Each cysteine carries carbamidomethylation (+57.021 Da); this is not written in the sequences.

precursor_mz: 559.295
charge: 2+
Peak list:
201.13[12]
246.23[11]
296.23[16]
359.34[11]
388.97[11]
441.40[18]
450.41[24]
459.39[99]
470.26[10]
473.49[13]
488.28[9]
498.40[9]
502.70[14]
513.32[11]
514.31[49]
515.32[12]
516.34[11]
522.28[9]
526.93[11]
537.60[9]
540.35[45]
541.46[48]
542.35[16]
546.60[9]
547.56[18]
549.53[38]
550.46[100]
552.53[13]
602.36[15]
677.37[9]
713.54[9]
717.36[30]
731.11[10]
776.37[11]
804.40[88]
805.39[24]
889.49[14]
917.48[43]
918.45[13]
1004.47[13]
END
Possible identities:
#1 LSLSDNEIAR, 0.99
Intensity explained: 57%
Bond coverage: 7 of 9
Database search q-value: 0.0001
Protein's organism: Magallana gigas
Observed mass: 1116.575 Da
Residues the ladder does not order: E7-I8, A9-R10
Annotated peaks: {"550.46": "p-H2O^2", "459.39": "y8^2", "804.40": "y7", "917.48": "y8", "717.36": "y6", "450.41": "y8-H2O^2", "805.39": "y7 13C", "296.23": "b3-H2O", "602.36": "y5", "502.70": "y9^2", "918.45": "y8 13C", "1004.47": "y9", "201.13": "b2", "246.23": "y2", "359.34": "y3 or y6^2", "470.26": "y4-H2O", "488.28": "y4"}

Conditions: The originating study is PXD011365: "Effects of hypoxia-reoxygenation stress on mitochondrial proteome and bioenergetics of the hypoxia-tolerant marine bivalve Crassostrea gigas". Species: Magallana gigas. Proteins were digested with trypsin. MS2 resolution: low (0.5 m/z tolerance).